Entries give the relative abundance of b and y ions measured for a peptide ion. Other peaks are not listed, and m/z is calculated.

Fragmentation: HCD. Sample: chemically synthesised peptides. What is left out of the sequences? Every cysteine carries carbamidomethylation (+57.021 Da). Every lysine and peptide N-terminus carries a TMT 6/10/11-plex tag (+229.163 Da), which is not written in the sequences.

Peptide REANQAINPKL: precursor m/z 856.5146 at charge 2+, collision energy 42
386.2713 36 (b1)
414.7299 4 (b5++)
450.2485 9 (b6++)
489.3598 11 (y2)
506.7905 3 (b7++)
515.3139 10 (b2)
563.8120 14 (b8++)
586.4125 100 (y3)
700.4555 28 (y4)
790.9673 9 (b10++)
813.5396 5 (y5)
828.4525 13 (b5)
884.5767 8 (y6)
899.4896 17 (b6)
1012.5737 12 (b7)
1126.6166 30 (b8)

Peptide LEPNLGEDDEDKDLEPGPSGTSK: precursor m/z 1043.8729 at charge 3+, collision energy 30
343.2543 19 (b1)
376.2757 8 (y1)
463.3078 8 (y2)
472.2969 51 (b2)
480.2716 11 (y8++)
564.3555 3 (y3)
621.3769 8 (y4)
683.3926 5 (b4)
708.4089 3 (y5)
796.4766 5 (b5)
805.4617 14 (y6)
837.4774 24 (y12++)
862.4832 8 (y7)
894.9908 5 (y13++)
907.4647 5 (b12++)
959.5359 100 (y8)
964.9781 32 (b13++)
982.5406 3 (b7)
1017.0256 11 (y15++)
1021.5201 11 (b14++)
1074.5391 5 (y16++)
1086.0414 51 (b15++)
1088.5785 8 (y9)
1097.5676 11 (b8)
1163.0785 5 (b17++)
1167.5710 5 (y18++)
1201.6626 16 (y10)
1212.5946 11 (b9)
1316.6896 3 (y11)
1329.6610 22 (y21++)
1394.1823 3 (y22++)
1456.6641 16 (b11)

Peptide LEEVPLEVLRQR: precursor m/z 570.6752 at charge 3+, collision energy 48
175.1190 29 (y1)
286.6850 2 (y4++)
303.1775 12 (y2)
336.2192 13 (y5++)
343.2543 26 (b1)
400.7405 2 (y6++)
457.2825 2 (y7++)
459.2786 2 (y3)
472.2969 55 (b2)
505.8089 15 (y8++)
555.3431 18 (y9++)
572.3627 4 (y4)
601.3395 100 (b3)
619.8644 1 (y10++)
671.4311 4 (y5)
684.3857 1 (y11++)
700.4079 37 (b4)
768.4534 1 (b11++)
797.4606 2 (b5)
800.4737 3 (y6)
910.5447 2 (b6)
913.5578 1 (y7)
1010.6105 6 (y8)
1039.5873 2 (b7)

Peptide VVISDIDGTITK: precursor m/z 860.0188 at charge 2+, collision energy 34
329.2386 100 (b1)
376.2757 38 (y1)
428.3070 94 (b2)
477.3234 48 (y2)
541.3911 51 (b3)
590.4075 18 (y3)
628.4232 15 (b4)
691.4551 6 (y4)
743.4501 60 (b5)
748.4766 85 (y5)
856.5341 14 (b6)
863.5035 26 (y6)
971.5611 43 (b7)
976.5876 27 (y7)
1028.5825 3 (b8)
1091.6146 9 (y8)
1129.6302 9 (b9)
1178.6466 30 (y9)
1242.7142 4 (b10)
1291.7307 18 (y10)
1343.7620 3 (b11)
1390.7991 19 (y11)

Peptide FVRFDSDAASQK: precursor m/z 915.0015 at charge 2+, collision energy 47
376.2757 26 (y1)
377.2386 100 (b1)
476.3070 39 (b2)
504.3343 8 (y2)
548.7849 8 (b7++)
591.3663 13 (y3)
632.4081 16 (b3)
733.4406 7 (y5)
779.4766 8 (b4)
894.5035 27 (b5)
935.4995 4 (y7)
981.5355 4 (b6)
1096.5625 29 (b7)

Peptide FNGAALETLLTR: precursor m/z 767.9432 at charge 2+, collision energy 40
175.1190 94 (y1)
276.1666 19 (y2)
377.2386 48 (b1)
389.2507 14 (y3)
491.2816 26 (b2)
502.3347 13 (y4)
548.3030 25 (b3)
603.3824 50 (y5)
619.3401 47 (b4)
690.3773 100 (b5)
732.4250 8 (y6)
803.4613 42 (b6)
845.5091 8 (y7)
916.5462 11 (y8)
932.5039 36 (b7)
987.5833 7 (y9)
1033.5516 26 (b8)
1044.6047 17 (y10)
1146.6356 7 (b9)
1158.6477 23 (y11)
1259.7197 2 (b10)

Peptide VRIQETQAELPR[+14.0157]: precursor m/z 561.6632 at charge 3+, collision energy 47
189.1346 100 (y1)
243.1735 31 (b2++)
286.1874 56 (y2)
299.7155 5 (b3++)
329.2386 33 (b1)
363.7448 10 (b4++)
399.2714 46 (y3)
428.2661 17 (b5++)
478.7899 24 (b6++)
485.3397 6 (b2)
528.3140 23 (y4)
542.8193 88 (b7++)
578.3378 36 (b8++)
598.4238 22 (b3)
599.3511 35 (y5)
642.8591 21 (b9++)
699.4011 3 (b10++)
726.4824 3 (b4)
727.4097 14 (y6)
828.4574 15 (y7)
855.5250 4 (b5)
956.5726 7 (b6)
957.5000 7 (y8)
1084.6312 5 (b7)
1085.5586 7 (y9)
1155.6683 2 (b8)
1198.6426 4 (y10)
1284.7109 5 (b9)

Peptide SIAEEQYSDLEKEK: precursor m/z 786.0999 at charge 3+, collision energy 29
317.2022 10 (b1)
376.2757 18 (y1)
430.2863 11 (b2)
431.7917 26 (y3++)
496.3130 5 (y4++)
501.3234 7 (b3)
505.3183 7 (y2)
552.8551 100 (y5++)
610.3685 6 (y6++)
630.3660 13 (b4)
653.8846 8 (y7++)
735.4162 12 (y8++)
759.4086 12 (b5)
799.4455 10 (y9++)
862.5762 6 (y3)
863.9668 14 (y10++)
887.4672 12 (b6)
926.4907 8 (b12++)
928.4881 9 (y11++)
964.0067 19 (y12++)
991.0120 19 (b13++)
1020.5487 11 (y13++)
1050.5305 3 (b7)
1104.7029 2 (y5)
1137.5625 2 (b8)
1252.5895 28 (b9)
1306.7618 3 (y7)
1494.7162 6 (b11)

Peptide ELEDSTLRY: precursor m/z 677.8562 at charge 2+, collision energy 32
359.2128 29 (b1)
472.2969 14 (b2)
587.3193 57 (b8++)
601.3395 21 (b3)
639.3461 93 (y5)
716.3664 100 (b4)
754.3730 14 (y6)
803.3984 14 (b5)
883.4156 7 (y7)
904.4461 29 (b6)
996.4996 21 (y8)
1017.5302 14 (b7)

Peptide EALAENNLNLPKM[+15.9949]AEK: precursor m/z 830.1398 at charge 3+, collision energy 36
359.2128 72 (b1)
376.2757 54 (y1)
430.2499 69 (b2)
505.3183 21 (y2)
543.3340 100 (b3)
576.3555 39 (y3)
589.3544 57 (y6++)
614.3711 96 (b4)
645.8964 13 (y7++)
702.9179 12 (y8++)
723.3909 9 (y4)
743.4137 78 (b5)
759.4599 6 (y9++)
816.4814 4 (y10++)
857.4566 55 (b6)
873.5029 9 (y11++)
883.5143 28 (b12++)
938.0242 6 (y12++)
957.0320 3 (b13++)
971.4995 90 (b7)
973.5427 15 (y13++)
992.5505 3 (b14++)
1030.0847 6 (y14++)
1057.0718 9 (b15++)
1065.6033 6 (y15++)
1080.6487 4 (y5)
1084.5836 42 (b8)
1177.7015 39 (y6)
1198.6266 70 (b9)
1290.7855 4 (y7)
1311.7106 51 (b10)
1404.8285 4 (y8)
1408.7633 3 (b11)

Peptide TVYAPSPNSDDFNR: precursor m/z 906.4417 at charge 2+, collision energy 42
175.1190 39 (y1)
289.1619 8 (y2)
331.2179 100 (b1)
430.2863 72 (b2)
436.2303 60 (y3)
551.2573 31 (y4)
593.3496 47 (b3)
664.3867 23 (b4)
666.2842 2 (y5)
753.3162 3 (y6)
761.4395 1 (b5)
848.4716 4 (b6)
867.3591 1 (y7)
964.4119 3 (y8)
1051.4440 1 (y9)
1148.4967 6 (y10)
1219.5338 2 (y11)
1382.5972 1 (y12)

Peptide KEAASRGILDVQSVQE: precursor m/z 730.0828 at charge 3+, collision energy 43
148.0604 12 (y1)
276.1190 8 (y2)
294.2177 8 (b1++)
358.7390 14 (b2++)
394.2575 8 (b3++)
429.7761 6 (b4++)
473.2921 3 (b5++)
551.3427 8 (b6++)
579.8534 3 (b7++)
587.4281 10 (b1)
636.3954 7 (b8++)
692.9374 5 (b9++)
716.4707 6 (b2)
750.4509 100 (b10++)
787.5078 2 (b3)
799.9852 10 (b11++)
858.5449 3 (b4)
864.0144 9 (b12++)
907.5305 2 (b13++)
1271.7836 2 (b8)
1499.8947 2 (b10)